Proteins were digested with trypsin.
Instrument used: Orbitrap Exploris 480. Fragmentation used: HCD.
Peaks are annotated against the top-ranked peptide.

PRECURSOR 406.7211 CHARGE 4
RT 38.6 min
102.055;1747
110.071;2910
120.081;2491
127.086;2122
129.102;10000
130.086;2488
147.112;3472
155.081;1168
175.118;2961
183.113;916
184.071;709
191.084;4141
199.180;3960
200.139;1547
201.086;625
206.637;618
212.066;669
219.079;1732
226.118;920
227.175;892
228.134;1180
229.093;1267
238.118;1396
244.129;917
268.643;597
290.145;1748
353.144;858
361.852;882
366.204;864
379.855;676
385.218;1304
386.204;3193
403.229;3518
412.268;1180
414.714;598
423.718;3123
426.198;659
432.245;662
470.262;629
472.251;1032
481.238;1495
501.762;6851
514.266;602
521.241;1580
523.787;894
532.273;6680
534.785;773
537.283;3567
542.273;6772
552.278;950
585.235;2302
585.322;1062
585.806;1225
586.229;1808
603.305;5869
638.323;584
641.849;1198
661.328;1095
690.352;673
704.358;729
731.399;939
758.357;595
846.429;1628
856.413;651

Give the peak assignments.
* 147.112 = y(1) +K
* 412.268 = y(3) +HK
* 206.637 = y(3)^2+
* 470.262 = y(7)^2+
* 534.785 = y(8)^2+ +E
* 641.849 = y(10)^2+ +LT
* 228.134 = b(2) +IN
* 129.102 = y(1)-H2O
* 130.086 = y(1)-NH3
* 690.352 = y(11)-NH3^2+
* 200.139 = a(2)
* 102.055 = E immonium
* 110.071 = H immonium
* 120.081 = F immonium

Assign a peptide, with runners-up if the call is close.
* INNLTEHFKDHKK [secure]
Likely interfering peptide: M(+15.99)AGVDKAEIDR (3+), giving y(1) 175.118, b(2) 219.079, y(2) 290.145, y(3) 403.229, y(4) 532.273, y(5) 603.305, y(6) 731.399, y(7) 846.429